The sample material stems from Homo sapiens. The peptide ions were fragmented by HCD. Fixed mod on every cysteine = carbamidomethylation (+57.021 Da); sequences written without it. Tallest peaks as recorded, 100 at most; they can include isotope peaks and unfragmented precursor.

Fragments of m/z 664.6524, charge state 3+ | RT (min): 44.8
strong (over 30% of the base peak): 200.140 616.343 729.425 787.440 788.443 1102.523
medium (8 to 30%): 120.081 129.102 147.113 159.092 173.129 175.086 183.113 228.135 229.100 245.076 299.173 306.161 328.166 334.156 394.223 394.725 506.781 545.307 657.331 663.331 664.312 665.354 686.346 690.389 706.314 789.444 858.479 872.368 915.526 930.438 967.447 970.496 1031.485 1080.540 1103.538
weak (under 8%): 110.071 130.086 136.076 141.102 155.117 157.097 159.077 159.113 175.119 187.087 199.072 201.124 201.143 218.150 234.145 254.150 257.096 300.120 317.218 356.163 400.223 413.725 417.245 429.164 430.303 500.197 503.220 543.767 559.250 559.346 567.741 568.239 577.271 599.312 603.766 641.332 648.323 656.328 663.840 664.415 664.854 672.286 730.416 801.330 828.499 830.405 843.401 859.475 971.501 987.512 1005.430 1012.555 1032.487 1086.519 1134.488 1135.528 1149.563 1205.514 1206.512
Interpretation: FWKDEPSDEAPMELGLK
P(correct): 0.99
Other candidates: -
Mods: none
Molecular formula: C90H134N20O29S
Theoretical neutral mass: 1990.9346 Da
Precursor error: +0.4 ppm
Matched intensity: 42%
Backbone bonds with an ion: 11 of 16
From protein: Amyloid beta precursor protein binding family B member 1 (APBB1, O00213)
Protein's organism: Homo sapiens
Observed mass: 1990.935 Da
Residues the ladder does not order: F1-W2, K3-D4, P6-D8, G15-L16
Interpreted peaks: 120.081 is imm F | 129.102 is y1-H2O | 130.086 is y1-NH3 | 147.113 is y1 | 159.092 is imm W | 159.113 is y3++ | 300.120 is int(PSD) | 306.161 is a2 | 317.218 is y3 | 334.156 is b2 | 394.223 is y7++ | 394.725 is y7++ M+1 | 429.164 is int(DEPS) | 430.303 is y4 | 500.197 is int(PSDEA) | 503.220 is b8++ | 559.250 is int(WKDE) | 559.346 is y5 | 567.741 is b9++ | 568.239 is b9++ M+1 | 577.271 is b4 | 641.332 is int(PMELGL) | 690.389 is y6 | 706.314 is b5 | 787.440 is y7 | 788.443 is y7 M+1 | 789.444 is y7 M+2 | 858.479 is y8 | 859.475 is y8 M+1 | 970.496 is y9-NH3 | 971.501 is y9-NH3 M+1 | 987.512 is y9 | 1005.430 is b8 | 1134.488 is b9 | 1205.514 is b10 | 1206.512 is b10 M+1